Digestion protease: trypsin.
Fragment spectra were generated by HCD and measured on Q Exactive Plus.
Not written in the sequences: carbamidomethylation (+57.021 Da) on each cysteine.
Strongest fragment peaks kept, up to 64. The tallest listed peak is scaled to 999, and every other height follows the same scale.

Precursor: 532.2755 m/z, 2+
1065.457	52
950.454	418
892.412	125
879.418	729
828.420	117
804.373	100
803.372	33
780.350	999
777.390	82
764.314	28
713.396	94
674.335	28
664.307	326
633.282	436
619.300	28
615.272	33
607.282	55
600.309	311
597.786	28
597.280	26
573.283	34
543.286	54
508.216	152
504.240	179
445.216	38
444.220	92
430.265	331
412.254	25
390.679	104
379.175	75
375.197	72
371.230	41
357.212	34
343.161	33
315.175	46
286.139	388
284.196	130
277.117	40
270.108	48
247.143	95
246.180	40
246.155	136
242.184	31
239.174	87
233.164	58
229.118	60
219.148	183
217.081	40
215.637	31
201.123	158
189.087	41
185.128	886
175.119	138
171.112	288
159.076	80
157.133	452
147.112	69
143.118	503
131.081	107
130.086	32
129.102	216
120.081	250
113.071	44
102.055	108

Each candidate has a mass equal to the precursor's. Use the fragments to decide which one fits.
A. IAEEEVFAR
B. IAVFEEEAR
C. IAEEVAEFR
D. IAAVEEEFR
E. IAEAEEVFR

B (IAVFEEEAR). How many b and y ions match? 5 for A, 11 for B, 4 for C, 4 for D and 4 for E.

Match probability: 0.99
Ion assignments: 175.119 y1, 246.155 y2, 375.197 y3, 504.240 y4, 633.282 y5, 780.350 y6, 390.679 y6²⁺, 879.418 y7, 950.454 y8, 185.128 b2, 284.196 b3, 615.272 y5-H2O, 157.133 a2, 143.118 int. AV-CO, 171.112 int. AV, 219.148 int. VF-CO, 247.143 int. VF, 277.117 int. FE, 102.055 imm. E, 120.081 imm. F